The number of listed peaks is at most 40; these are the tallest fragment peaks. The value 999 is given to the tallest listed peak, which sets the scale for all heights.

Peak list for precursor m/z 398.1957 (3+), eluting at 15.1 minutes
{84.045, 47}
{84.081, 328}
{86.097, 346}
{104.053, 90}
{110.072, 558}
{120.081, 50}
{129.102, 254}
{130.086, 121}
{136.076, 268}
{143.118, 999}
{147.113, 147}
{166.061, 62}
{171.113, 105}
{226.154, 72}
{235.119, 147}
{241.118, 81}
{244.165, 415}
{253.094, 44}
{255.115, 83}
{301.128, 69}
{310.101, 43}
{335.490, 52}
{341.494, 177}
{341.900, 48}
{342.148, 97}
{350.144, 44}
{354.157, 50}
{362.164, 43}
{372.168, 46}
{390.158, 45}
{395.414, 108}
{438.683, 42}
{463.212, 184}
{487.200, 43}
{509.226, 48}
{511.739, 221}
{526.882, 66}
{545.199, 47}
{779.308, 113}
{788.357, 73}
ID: GIPHDHYEPK
Reliability: 99%
Modified residues: none; Calculated monoisotopic mass: 1191.5673 Da; Matched intensity: 81%; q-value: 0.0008; Precursor neutral mass: 1191.565 Da; Order taken from the database: G1-I2, D5-E8
Explained peaks: 147.113 [y1+ +K], 244.165 [y2+ +P], 788.357 [y6+], 463.212 [y7++ +H], 511.739 [y8++ +P], 341.494 [y8+++], 171.113 [b2+ +GI], 129.102 [y1-H2O+], 130.086 [y1-NH3+], 226.154 [y2-H2O+], 143.118 [a2+], 235.119 [internal-PH], 253.094 [internal-HD], 301.128 [internal-HY], 350.144 [internal-PHD], 545.199 [internal-DHYE], 779.308 [internal-PHDHYE], 84.045 [immonium E-H2O], 84.081 [immonium K-NH3], 86.097 [immonium L/I], 110.072 [immonium H], 136.076 [immonium Y]

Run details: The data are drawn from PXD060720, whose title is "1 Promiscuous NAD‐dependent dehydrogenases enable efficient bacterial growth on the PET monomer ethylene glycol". Organism(s): Paracoccus denitrificans SD1. The sample: material: cells. Protease used: trypsin. The instrument in this experiment was Orbitrap Exploris 480; ions were fragmented by HCD.